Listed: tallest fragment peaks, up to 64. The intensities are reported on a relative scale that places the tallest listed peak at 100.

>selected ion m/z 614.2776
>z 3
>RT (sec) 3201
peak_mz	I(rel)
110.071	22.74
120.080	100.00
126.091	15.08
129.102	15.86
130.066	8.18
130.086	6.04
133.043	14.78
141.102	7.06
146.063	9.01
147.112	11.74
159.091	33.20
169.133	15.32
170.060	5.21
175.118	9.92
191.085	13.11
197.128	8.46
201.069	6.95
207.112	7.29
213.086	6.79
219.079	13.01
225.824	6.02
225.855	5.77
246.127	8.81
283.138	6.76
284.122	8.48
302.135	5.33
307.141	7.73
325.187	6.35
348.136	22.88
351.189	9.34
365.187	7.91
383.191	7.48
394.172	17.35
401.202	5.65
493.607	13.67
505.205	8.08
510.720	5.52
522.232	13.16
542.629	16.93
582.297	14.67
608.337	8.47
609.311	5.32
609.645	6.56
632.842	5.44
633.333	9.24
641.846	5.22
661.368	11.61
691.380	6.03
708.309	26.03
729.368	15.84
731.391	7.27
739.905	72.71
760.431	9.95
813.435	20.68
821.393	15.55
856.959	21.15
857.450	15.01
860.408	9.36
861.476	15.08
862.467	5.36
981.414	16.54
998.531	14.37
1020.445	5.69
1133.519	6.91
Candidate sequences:
- K[Carbamidomethyl]PGQNFMC[Carbamidomethyl]LWQSC[Carbamidomethyl]K 20%
- [Carbamidomethyl]-KPGQNFMC[Carbamidomethyl]LWQSC[Carbamidomethyl]K 15%
- something else 65%
Measured neutral mass: 1839.811 Da
Fragment assignments for the leading candidate: 120.080 F immonium, 159.091 W immonium, 708.309 y5, 394.172 y3, 981.414 y7, 129.102 y1-H2O, 729.368 b6, 821.393 y6, 133.043 C(cam) immonium, 582.297 b5, 522.232 y4, 147.112 y1, 860.408 b7, 505.205 y4-NH3, 365.187 b6++, 307.141 y2, 1133.519 b9, 283.138 b5-NH3++, 130.086 y1-NH3, 1020.445 b8, 510.720 b8++

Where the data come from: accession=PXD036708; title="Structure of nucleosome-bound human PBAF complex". Sample from Homo sapiens. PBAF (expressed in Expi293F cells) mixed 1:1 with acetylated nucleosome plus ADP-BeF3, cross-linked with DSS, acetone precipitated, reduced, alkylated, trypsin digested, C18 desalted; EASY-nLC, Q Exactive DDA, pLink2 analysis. Experimental condition: strain: Expi293F; material: purified recombinant PBAF complex bound to acetylated nucleosome; treatment: DSS cross-linking with ADP-BeF3. The sample was digested using trypsin. Spectra from Q Exactive, fragmentation method HCD.